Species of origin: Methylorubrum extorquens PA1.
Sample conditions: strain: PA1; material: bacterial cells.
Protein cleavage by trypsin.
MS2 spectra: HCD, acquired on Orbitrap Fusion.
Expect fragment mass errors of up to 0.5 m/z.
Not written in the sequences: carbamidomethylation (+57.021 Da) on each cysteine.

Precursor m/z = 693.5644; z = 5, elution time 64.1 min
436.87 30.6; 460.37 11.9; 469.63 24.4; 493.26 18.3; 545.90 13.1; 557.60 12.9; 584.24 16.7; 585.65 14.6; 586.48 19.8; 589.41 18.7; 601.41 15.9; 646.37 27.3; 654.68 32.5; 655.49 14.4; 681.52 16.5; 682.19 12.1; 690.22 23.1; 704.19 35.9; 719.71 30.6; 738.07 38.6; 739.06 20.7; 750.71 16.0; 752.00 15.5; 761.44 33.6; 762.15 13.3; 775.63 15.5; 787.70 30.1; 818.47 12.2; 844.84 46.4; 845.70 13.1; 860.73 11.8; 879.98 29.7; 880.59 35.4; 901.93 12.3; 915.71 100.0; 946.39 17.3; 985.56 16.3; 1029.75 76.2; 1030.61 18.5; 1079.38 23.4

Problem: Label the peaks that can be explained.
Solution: 460.37 -> y4 | 589.41 -> y5 | 704.19 -> y6 | 775.63 -> y7 | 985.56 -> y9 | 493.26 -> y9(2+) | 654.68 -> y12(2+) | 761.44 -> y14(2+) | 946.39 -> y19(2+) | 584.24 -> b6 | 545.90 -> b10(2+) | 681.52 -> b12(2+) | 738.07 -> b13(2+) | 787.70 -> b14(2+) | 844.84 -> b16(2+) | 915.71 -> b18(2+) | 1029.75 -> b20(2+) | 1079.38 -> b21(2+) | 719.71 -> b21(3+) | 879.98 -> b17(2+) or y17-H2O(2+) | 690.22 -> precursor-H2O(5+)

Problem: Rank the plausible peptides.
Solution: RAGLADFETERDLVGGAAIDVHGKPLADETLAR - 99%

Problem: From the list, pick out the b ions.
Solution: b6, b10, b12, b13, b14, b16, b18, b20 and b21.

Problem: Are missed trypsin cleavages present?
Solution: Missed sites: 2, after R1 and R11.

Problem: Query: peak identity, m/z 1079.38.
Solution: The peak at m/z 1079.38 is b21(2+): the first 21 residues (RAGLADFETERDLVGGAAIDV), charge 2+.

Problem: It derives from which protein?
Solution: 3-isopropylmalate dehydrogenase (leuB, A0AAX3WA53), residues 31 to 63.